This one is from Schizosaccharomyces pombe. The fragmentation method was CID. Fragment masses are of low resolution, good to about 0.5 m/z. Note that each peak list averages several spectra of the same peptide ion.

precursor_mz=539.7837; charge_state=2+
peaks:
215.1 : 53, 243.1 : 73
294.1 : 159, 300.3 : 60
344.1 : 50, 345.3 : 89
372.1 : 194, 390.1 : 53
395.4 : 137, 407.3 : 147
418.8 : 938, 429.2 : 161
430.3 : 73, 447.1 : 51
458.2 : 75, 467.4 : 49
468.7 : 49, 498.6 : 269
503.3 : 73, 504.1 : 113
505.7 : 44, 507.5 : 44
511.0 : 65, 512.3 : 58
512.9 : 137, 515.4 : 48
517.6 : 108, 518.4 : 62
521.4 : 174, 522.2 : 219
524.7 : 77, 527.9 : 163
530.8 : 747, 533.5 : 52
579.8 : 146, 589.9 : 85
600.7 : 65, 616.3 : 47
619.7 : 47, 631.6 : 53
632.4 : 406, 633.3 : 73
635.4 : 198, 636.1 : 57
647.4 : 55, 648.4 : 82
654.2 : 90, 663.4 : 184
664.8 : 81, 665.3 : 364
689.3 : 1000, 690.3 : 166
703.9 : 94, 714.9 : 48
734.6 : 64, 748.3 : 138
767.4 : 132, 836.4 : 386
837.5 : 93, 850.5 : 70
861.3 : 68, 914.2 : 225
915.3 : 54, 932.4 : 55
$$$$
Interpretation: ELFGPQLM[+15.9949]K
How sure: 0.99
Not ruled out: none
Mods: oxidation on M8
Calculated mass: 1077.5529 Da
Explained intensity: 53%
Source protein: Replication factor C subunit 2 (rfc2, Q09843)
Position in protein: 75-83
Organism: Schizosaccharomyces pombe
Stretches of unproven order: E1-L2, P5-Q6
Fragment assignments: 689.3 = y6 | 418.8 = y7^2 | 530.8 = p-H2O^2 | 632.4 = y5 | 836.4 = y7 | 372.1 = b3-H2O | 690.3 = y6 M+1 | 429.2 = b4-H2O | 294.1 = y2 | 407.3 = y3 | 767.4 = b7-H2O | 837.5 = y7 M+1 | 654.2 = b6-H2O | 345.3 = y6^2 | 633.3 = y5 M+1 | 243.1 = b2 | 932.4 = b8 | 215.1 = a2 | 447.1 = b4